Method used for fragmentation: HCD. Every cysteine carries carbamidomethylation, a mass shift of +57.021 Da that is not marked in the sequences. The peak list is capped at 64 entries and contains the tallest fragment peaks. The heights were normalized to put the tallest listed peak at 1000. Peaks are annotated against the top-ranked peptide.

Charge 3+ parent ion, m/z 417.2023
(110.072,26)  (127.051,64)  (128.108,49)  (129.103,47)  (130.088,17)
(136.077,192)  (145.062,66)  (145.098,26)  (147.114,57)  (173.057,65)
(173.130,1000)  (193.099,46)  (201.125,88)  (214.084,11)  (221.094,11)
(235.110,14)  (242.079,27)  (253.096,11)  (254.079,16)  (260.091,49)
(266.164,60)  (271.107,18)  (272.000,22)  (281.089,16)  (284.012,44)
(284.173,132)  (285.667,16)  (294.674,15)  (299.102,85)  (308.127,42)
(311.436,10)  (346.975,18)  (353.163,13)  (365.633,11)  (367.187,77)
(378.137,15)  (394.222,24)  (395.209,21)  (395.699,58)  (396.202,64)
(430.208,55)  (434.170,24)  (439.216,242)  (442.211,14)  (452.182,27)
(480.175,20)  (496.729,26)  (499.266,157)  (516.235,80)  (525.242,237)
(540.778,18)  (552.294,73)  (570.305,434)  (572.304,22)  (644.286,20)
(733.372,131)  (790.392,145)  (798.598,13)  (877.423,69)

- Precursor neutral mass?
  Computed: 1248.585 Da. Method: (m/z − 1.00728) × 3.

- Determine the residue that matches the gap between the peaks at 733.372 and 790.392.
  The separation is 57.020, consistent with glycine (G) at residue mass 57.021.

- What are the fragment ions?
  173.130  a2
570.305  y5
439.216  y8 2+
525.242  y10 2+
136.077  Y immonium
499.266  y4
790.392  y7
284.173  y2
733.372  y6
201.125  b2
516.235  y10-H2O 2+
367.187  y6 2+
552.294  y5-H2O
877.423  y8
145.062  internal SG
173.057  internal GD
127.051  internal SG-H2O
266.164  y2-H2O
395.699  y7 2+
147.114  y1
430.208  y8-H2O 2+
260.091  internal GDS
129.103  y1-H2O
193.099  internal GY-CO
308.127  internal SGY
242.079  internal GDS-H2O
496.729  y9 2+
110.072  H immonium
394.222  y3-H2O
395.209  y3-NH3
130.088  y1-NH3
235.110  internal YA
221.094  internal GY

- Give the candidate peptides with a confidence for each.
  SLGDSGYASQHK
Probability: 99%

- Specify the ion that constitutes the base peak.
  m/z 173.130 is due to a2, that is, the first 2 residues (SL), charge 1+, minus CO.